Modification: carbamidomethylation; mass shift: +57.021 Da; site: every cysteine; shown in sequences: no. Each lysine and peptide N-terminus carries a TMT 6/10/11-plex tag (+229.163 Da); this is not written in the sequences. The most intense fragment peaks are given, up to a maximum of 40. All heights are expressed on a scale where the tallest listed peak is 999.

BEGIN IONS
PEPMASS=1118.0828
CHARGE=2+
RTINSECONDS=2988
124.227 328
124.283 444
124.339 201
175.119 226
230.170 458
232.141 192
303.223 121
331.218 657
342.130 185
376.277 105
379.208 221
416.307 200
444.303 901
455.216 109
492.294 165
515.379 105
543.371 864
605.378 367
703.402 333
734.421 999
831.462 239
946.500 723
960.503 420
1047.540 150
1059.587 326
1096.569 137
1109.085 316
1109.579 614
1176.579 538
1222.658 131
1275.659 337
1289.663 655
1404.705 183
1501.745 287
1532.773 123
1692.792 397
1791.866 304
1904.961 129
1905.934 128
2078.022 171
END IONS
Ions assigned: 175.119 (y1 +R); 232.141 (y2 +G); 379.208 (y3 +F); 492.294 (y4 +L); 605.378 (y5 +L); 734.421 (y6 +E); 946.500 (y8 +PD); 1059.587 (y9 +L); 1275.659 (y11 +SE); 1404.705 (y12 +E); 1532.773 (y13 +Q); 1692.792 (y14 +C); 1791.866 (y15 +V); 1904.961 (y16 +I); 331.218 (b1 +T); 444.303 (b2 +I); 543.371 (b3 +V); 703.402 (b4 +C); 831.462 (b5 +Q); 960.503 (b6 +E); 1047.540 (b7 +S); 1176.579 (b8 +E); 1289.663 (b9 +L); 1501.745 (b11 +PD); 303.223 (a1); 416.307 (a2); 515.379 (a3); 1109.085 (precursor-H2O++); 342.130 (internal-PDE); 455.216 (internal-ELPD); 230.170 (intact tag); 1109.579 (precursor-H2O++ isotope)
Suggested sequence: TIVCQESELPDELLFGR
Match probability: 0.99
Modified residues: only the fixed ones
Formula: C95[13C]4H160N23[15N]O32S
Monoisotopic mass: 2234.1456 Da
Intensity explained: 88%
Residues the ladder does not order: P10-D11

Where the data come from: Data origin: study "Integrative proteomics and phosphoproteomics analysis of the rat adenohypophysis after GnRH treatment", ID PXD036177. Sample source (organism): Rattus norvegicus. Experimental condition: material: adenohypophysis; multiplexed conditions: negative control and GnRH (gonadorelin) treated. The protease used was trypsin. Tandem mass spectra were obtained on Q Exactive HF by means of HCD fragmentation.